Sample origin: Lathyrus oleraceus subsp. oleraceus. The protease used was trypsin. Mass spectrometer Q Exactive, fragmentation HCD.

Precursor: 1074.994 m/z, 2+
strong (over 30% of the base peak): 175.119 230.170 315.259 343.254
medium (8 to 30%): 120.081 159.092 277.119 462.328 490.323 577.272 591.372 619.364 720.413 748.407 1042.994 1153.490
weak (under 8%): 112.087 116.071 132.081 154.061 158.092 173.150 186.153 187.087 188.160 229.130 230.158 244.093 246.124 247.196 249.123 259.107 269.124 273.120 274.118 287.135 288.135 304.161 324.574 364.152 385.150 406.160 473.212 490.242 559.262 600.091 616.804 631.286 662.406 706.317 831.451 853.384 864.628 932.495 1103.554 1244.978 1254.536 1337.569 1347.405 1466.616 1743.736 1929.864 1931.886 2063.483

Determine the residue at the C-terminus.
Residue: arginine (R).

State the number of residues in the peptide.
15 amino acid residues.

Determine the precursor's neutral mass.
The expression (m/z − 1.00728) × 2 evaluates to 2147.973 Da.

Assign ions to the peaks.
y1 +R (175.119); y2 +E (304.161); y3 +W (490.242); y4 +S (577.272); y5 +E (706.317); y6 +F (853.384); y9 +GNE (1153.490); y10 +T (1254.536); b1 +(tmt)-L (343.254); b2 +F (490.323); b3 +E (619.364); b4 +E (748.407); y1-NH3 (158.092); y2-NH3 (287.135); y3-NH3 (473.212); y4-H2O (559.262); y11-CH4SO (1337.569); y12-CH4SO (1466.616); b6-CH4SO (932.495); b8-CH4SO (1103.554); a1 (315.259); a2 (462.328); a3 (591.372); a4 (720.413); parent-CH4SO 2+ (1042.994); int NE (244.093); int SW-CO (246.124); int FE-CO (249.123); int FE-H2O (259.107); int TGN (273.120); int SW (274.118); int FE (277.119); int FES (364.152); int FEE (406.160); imm(R-NH3) (112.087); imm(F) (120.081); imm(W) (159.092); cleaved tag (230.170)

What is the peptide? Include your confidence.
#1 (tmt)-LFEEM(ox)TGNEFESWER: very strong, 99%